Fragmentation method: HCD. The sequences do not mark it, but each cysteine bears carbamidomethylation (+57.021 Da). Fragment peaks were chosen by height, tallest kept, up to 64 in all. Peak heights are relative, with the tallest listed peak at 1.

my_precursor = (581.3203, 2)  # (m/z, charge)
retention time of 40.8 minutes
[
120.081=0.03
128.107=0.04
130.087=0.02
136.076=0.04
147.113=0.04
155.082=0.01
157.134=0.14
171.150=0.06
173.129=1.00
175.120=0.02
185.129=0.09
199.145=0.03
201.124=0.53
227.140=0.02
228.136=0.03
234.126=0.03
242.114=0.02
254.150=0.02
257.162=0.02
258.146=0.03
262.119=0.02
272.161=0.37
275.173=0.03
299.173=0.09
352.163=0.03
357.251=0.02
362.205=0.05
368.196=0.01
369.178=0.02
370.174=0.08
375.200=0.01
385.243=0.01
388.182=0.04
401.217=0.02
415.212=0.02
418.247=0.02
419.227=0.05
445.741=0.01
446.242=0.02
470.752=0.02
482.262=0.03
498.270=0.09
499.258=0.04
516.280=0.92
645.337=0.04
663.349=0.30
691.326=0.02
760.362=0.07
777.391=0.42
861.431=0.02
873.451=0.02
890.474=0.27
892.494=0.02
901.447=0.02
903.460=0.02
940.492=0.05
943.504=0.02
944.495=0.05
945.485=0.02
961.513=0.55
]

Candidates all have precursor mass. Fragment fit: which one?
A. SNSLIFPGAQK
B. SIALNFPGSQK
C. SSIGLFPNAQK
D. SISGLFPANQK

The answer is SIALNFPGSQK, option B.

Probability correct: 0.99
Fragment annotation: 147.113 y1; 275.173 y2; 362.205 y3; 419.227 y4; 516.280 y5; 663.349 y6; 777.391 y7; 890.474 y8; 445.741 y8^2; 961.513 y9; 201.124 b2; 272.161 b3; 385.243 b4; 130.087 y1-NH3; 257.162 y2-H2O; 258.146 y2-NH3; 401.217 y4-H2O; 498.270 y5-H2O; 499.258 y5-NH3; 645.337 y6-H2O; 760.362 y7-NH3; 873.451 y8-NH3; 943.504 y9-H2O; 944.495 y9-NH3; 254.150 b3-H2O; 482.262 b5-NH3; 173.129 a2; 357.251 a4; 155.082 int. PG; 157.134 int. IA-CO; 185.129 int. IA; 228.136 int. LN; 234.126 int. NF-CO; 242.114 int. PGS; 262.119 int. NF; 299.173 int. ALN; 370.174 int. PGSQ; 446.242 int. ALNF; 120.081 F immonium